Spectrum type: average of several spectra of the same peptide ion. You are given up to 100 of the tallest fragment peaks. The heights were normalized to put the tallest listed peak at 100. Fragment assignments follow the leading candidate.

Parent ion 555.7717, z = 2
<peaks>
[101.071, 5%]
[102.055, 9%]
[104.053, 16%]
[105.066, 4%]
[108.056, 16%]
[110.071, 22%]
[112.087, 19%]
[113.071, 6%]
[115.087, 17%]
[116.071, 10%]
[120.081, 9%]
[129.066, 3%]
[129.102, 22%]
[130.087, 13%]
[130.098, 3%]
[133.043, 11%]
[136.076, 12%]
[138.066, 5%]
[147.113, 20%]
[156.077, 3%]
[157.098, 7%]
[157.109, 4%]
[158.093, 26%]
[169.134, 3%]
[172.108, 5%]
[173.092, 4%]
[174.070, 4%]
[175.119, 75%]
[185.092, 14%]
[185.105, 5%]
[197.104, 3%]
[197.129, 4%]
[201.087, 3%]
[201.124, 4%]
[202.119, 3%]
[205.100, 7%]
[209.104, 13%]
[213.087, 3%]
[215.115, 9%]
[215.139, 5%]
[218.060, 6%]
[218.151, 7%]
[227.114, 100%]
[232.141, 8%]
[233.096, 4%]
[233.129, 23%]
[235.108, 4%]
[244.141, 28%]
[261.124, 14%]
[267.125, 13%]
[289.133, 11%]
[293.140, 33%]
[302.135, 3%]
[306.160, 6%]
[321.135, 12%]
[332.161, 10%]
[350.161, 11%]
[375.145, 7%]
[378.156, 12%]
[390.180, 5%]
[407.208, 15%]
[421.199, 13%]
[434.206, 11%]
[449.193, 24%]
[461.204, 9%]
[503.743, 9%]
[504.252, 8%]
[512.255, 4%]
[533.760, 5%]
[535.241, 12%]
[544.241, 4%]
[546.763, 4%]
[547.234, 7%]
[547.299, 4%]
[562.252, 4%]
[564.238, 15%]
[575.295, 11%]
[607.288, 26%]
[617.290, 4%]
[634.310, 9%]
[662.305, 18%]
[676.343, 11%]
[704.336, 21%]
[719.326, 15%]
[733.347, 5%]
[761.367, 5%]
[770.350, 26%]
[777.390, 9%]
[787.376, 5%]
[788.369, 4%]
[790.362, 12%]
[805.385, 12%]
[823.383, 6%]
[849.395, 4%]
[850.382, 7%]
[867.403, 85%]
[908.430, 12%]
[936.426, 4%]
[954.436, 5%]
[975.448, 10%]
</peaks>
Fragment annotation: 175.119 is y1 | 306.160 is y2 | 407.208 is y3 | 607.288 is y5 | 770.350 is y6 | 867.403 is y7 | 434.206 is y7²⁺ | 512.255 is y8²⁺ | 244.141 is b2 | 504.252 is b4 | 575.295 is b5 | 704.336 is b6 | 805.385 is b7 | 936.426 is b8 | 157.109 is y1-H2O | 158.093 is y1-NH3 | 289.133 is y2-NH3 | 390.180 is y3-NH3 | 849.395 is y7-H2O | 850.382 is y7-NH3 | 503.743 is y8-NH3²⁺ | 227.114 is b2-NH3 | 787.376 is b7-H2O | 547.299 is a5 | 676.343 is a6 | 777.390 is a7 | 908.430 is a8 | 546.763 is parent-H2O²⁺ | 173.092 is internal AE-CO | 201.087 is internal AE | 205.100 is internal TM-CO | 233.096 is internal TM | 233.129 is internal PY-CO | 235.108 is internal YA | 261.124 is internal PY | 302.135 is internal AET | 332.161 is internal PYA | 461.204 is internal PYAE | 562.252 is internal PYAET | 102.055 is imm. E | 104.053 is imm. M | 112.087 is imm. R-NH3 | 136.076 is imm. Y | 788.369 is b7-H2O isotope
First choice: SRPYAETMR (0.99)
Modified residues: none
Elemental formula: C46H75N15O15S
Monoisotopic mass: 1109.5288 Da
Share of listed intensity explained: 56%
From protein: ATP synthase gamma chain (atpG, P0ABA6)
Protein positions: 42-50
Order not shown by the fragments: none

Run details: Sample organism: Escherichia coli. How were the ions fragmented? By HCD.